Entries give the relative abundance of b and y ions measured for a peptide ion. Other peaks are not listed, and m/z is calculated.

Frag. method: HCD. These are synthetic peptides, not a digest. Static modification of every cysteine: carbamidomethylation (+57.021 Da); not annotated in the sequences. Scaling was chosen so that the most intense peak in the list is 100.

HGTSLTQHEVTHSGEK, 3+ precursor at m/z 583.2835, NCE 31
1023.485 <48> y9
886.427 <95> y8
805.892 <100> y15++
801.369 <25> b15++
777.381 <27> y14++
757.384 <67> y7
726.857 <12> y13++
725.358 <75> b7
708.337 <14> b13++
658.315 <46> y6
597.299 <15> b6
557.268 <31> y5
545.767 <23> b10++
512.246 <76> y9++
496.233 <89> b9++
431.712 <56> b8++
420.209 <41> y4
383.167 <9> b4
333.177 <14> y3
276.155 <8> y2
195.088 <67> b2
147.113 <15> y1

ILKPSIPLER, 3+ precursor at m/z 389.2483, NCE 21
811.467 <8> y7
652.439 <18> b6
539.355 <11> b5
526.827 <4> y9++
514.298 <83> y4
470.285 <10> y8++
417.246 <16> y3
406.237 <4> y7++
355.270 <1> b3
326.723 <3> b6++
304.162 <6> y2
270.181 <1> b5++
257.653 <100> y4++
227.175 <6> b2
175.119 <3> y1

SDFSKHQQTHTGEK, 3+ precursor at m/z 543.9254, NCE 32
1065.507 <21> y9
928.448 <19> y8
800.390 <16> y7
771.868 <16> y13++
742.332 <12> b13++
714.355 <100> y12++
672.331 <18> y6
640.821 <71> y11++
598.776 <9> b10++
597.305 <27> y10++
571.283 <15> y5
533.257 <40> y9++
434.225 <27> y4
350.135 <8> b3
333.177 <14> y3
286.145 <8> y5++
203.066 <45> b2
147.113 <48> y1

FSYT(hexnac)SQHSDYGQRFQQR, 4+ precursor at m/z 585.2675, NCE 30
1082.549 <9> y8
818.882 <88> y13++
775.366 <45> y12++
711.337 <72> y11++
642.808 <41> y10++
599.292 <8> y9++
578.305 <3> y4
546.257 <20> y13+++
541.778 <100> y8++
474.560 <8> y11+++
460.246 <3> y7++
235.108 <30> b2
175.119 <7> y1

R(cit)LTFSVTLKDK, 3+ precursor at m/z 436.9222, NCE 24
937.535 <2> y8
790.467 <16> y7
703.435 <5> y6
606.325 <1> b5
604.366 <23> y5
576.337 <17> y10++
519.795 <100> y9++
503.319 <9> y4
469.271 <29> y8++
460.266 <2> b8++
395.737 <8> y7++
390.235 <6> y3
372.224 <2> b3
352.221 <2> y6++
302.687 <9> y5++
271.176 <2> b2
262.140 <4> y2
252.163 <2> y4++
147.113 <3> y1

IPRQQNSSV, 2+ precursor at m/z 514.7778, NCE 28
915.464 <100> y8
911.469 <32> b8
824.437 <58> b7
818.411 <22> y7
737.405 <51> b6
662.310 <2> y6
623.362 <30> b5
534.252 <1> y5
495.304 <8> b4
458.236 <69> y8++
456.238 <31> b8++
412.722 <53> b7++
406.193 <5> y4
369.206 <30> b6++
367.245 <7> b3
312.185 <4> b5++
292.150 <13> y3
211.144 <6> b2
205.118 <65> y2
118.086 <24> y1

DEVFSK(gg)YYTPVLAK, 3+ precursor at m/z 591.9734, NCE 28
1283.699 <4> y10
1196.667 <3> y9
1146.510 <3> b8
983.447 <10> b7
954.529 <42> y8
820.384 <5> b6
791.466 <51> y7
765.422 <28> y12++
715.888 <42> y11++
642.353 <26> y10++
628.403 <55> y6
598.837 <17> y9++
578.246 <4> b5
527.355 <80> y5
492.227 <2> b7++
491.214 <7> b4
430.302 <5> y4
410.695 <1> b6++
344.145 <34> b3
331.234 <14> y3
314.705 <5> y6++
264.181 <15> y5++
245.077 <100> b2
218.150 <10> y2
147.113 <6> y1

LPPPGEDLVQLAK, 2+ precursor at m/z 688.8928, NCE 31
1263.694 <2> y12
1166.642 <100> y11
1069.589 <31> y10
1046.552 <3> b10
972.536 <8> y9
786.472 <2> y7
671.445 <4> y6
632.351 <92> y12++
583.824 <98> y11++
558.361 <2> y5
535.298 <17> y10++
459.293 <2> y4
331.234 <4> y3
308.197 <5> b3
218.150 <5> y2
211.144 <34> b2
147.113 <5> y1

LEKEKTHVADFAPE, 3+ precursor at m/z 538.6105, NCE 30
965.541 <1> b8
686.349 <15> y12++
685.359 <48> b12++
649.841 <19> b11++
576.306 <10> b10++
518.793 <3> b9++
500.271 <2> b4
483.274 <2> b8++
316.150 <2> y3
245.113 <100> y2
243.134 <7> b2
148.060 <2> y1

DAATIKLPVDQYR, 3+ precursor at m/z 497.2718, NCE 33
1018.568 <11> y8
890.473 <28> y7
777.389 <100> y6
713.419 <6> b7
680.336 <9> y5
652.372 <13> y11++
616.854 <6> y10++
581.268 <33> y4
566.330 <4> y9++
509.788 <13> y8++
472.240 <1> b5
466.241 <21> y3
445.740 <3> y7++
405.740 <1> b8++
389.198 <17> y6++
359.156 <4> b4
338.182 <5> y2
258.108 <10> b3
187.071 <62> b2
175.119 <6> y1

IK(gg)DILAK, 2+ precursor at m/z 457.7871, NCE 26
801.483 <84> y6
768.461 <28> b6
697.424 <31> b5
584.340 <32> b4
559.345 <100> y5
471.256 <27> b3
444.318 <26> y4
356.229 <14> b2
331.234 <21> y3
218.150 <57> y2
147.113 <58> y1

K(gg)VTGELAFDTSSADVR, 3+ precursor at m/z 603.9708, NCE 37
997.458 <18> y9
850.390 <70> y8
813.446 <45> b7
742.409 <43> b6
735.363 <75> y7
634.315 <72> y6
629.325 <50> b5
547.283 <62> y5
500.283 <8> b4
460.251 <19> y4
443.261 <7> b3
389.214 <10> y3
342.214 <11> b2
274.187 <100> y2
175.119 <55> y1